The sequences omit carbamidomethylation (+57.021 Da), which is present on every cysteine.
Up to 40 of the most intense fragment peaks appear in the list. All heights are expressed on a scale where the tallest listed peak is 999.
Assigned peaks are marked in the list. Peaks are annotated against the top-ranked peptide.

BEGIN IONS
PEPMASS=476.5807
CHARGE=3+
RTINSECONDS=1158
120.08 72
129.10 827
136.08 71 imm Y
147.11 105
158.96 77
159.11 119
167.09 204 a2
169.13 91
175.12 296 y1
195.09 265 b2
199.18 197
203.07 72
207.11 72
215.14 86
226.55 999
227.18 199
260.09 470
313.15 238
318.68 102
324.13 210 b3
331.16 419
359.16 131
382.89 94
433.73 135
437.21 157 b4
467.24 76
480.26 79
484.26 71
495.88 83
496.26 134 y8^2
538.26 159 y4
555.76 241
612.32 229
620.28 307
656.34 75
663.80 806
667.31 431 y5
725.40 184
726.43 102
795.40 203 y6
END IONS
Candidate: GHELPVKEAYER (0.99)
PTMs: none
Elemental formula: C63H98N18O20
Monoisotopic mass: 1426.7205 Da
Bond coverage: 7 of 11

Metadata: Material from Fomitopsis pinicola was analysed. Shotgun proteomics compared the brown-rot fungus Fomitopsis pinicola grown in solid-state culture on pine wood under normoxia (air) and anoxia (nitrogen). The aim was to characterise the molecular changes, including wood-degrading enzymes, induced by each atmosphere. The proteins were cleaved with trypsin. Instrument used: Orbitrap Exploris 480.